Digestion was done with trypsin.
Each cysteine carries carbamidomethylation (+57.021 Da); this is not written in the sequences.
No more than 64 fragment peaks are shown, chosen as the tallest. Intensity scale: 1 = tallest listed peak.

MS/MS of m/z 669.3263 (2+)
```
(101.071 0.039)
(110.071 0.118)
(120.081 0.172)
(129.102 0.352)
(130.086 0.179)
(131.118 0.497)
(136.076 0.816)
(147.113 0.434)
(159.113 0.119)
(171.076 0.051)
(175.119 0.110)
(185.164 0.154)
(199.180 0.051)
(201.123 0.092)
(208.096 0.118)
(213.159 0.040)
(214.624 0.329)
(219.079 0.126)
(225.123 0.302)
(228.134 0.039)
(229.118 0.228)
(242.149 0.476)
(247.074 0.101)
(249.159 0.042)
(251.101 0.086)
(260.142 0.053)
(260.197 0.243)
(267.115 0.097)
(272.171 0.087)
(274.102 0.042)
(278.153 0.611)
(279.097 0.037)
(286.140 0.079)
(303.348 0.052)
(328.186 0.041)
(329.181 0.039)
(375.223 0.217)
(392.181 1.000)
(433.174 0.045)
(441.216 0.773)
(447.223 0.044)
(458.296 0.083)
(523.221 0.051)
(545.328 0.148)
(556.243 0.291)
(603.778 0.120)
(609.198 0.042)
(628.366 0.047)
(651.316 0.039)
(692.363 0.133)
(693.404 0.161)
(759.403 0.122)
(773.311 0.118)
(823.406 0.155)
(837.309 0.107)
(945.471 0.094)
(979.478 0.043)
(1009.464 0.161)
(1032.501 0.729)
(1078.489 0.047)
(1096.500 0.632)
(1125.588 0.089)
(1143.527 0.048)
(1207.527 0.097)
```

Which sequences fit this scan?
LQSGEMM[+15.9949]GLDLK, secure, 98%

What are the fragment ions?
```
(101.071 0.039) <imm(Q)>
(110.071 0.118) <unknown>
(120.081 0.172) <unknown>
(129.102 0.352) <y1-H2O>
(130.086 0.179) <y1-NH3>
(131.118 0.497) <unknown>
(136.076 0.816) <unknown>
(147.113 0.434) <y1>
(159.113 0.119) <unknown>
(171.076 0.051) <unknown>
(175.119 0.110) <unknown>
(185.164 0.154) <unknown>
(199.180 0.051) <unknown>
(201.123 0.092) <unknown>
(208.096 0.118) <unknown>
(213.159 0.040) <unknown>
(214.624 0.329) <unknown>
(219.079 0.126) <unknown>
(225.123 0.302) <b2-NH3>
(228.134 0.039) <unknown>
(229.118 0.228) <unknown>
(242.149 0.476) <b2>
(247.074 0.101) <unknown>
(249.159 0.042) <unknown>
(251.101 0.086) <unknown>
(260.142 0.053) <unknown>
(260.197 0.243) <y2>
(267.115 0.097) <unknown>
(272.171 0.087) <unknown>
(274.102 0.042) <internal SGE>
(278.153 0.611) <unknown>
(279.097 0.037) <unknown>
(286.140 0.079) <internal GLD>
(303.348 0.052) <unknown>
(328.186 0.041) <unknown>
(329.181 0.039) <b3>
(375.223 0.217) <y3>
(392.181 1.000) <unknown>
(433.174 0.045) <internal M[+15.9949]GLD>
(441.216 0.773) <unknown>
(447.223 0.044) <unknown>
(458.296 0.083) <unknown>
(523.221 0.051) <unknown>
(545.328 0.148) <y5>
(556.243 0.291) <unknown>
(603.778 0.120) <y11-H2O++>
(609.198 0.042) <unknown>
(628.366 0.047) <y6-CH4SO>
(651.316 0.039) <unknown>
(692.363 0.133) <y6>
(693.404 0.161) <unknown>
(759.403 0.122) <y7-CH4SO>
(773.311 0.118) <unknown>
(823.406 0.155) <y7>
(837.309 0.107) <unknown>
(945.471 0.094) <y9-CH4SO>
(979.478 0.043) <unknown>
(1009.464 0.161) <y9>
(1032.501 0.729) <y10-CH4SO>
(1078.489 0.047) <y10-H2O>
(1096.500 0.632) <y10>
(1125.588 0.089) <unknown>
(1143.527 0.048) <unknown>
(1207.527 0.097) <y11-NH3>
```

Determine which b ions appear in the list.
b2 and b3.

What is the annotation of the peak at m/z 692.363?
m/z 692.363 corresponds to y6, i.e. the last 6 residues (MGLDLK), charge 1+.

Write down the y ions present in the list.
y1, y2, y3, y5, y6, y7, y9 and y10.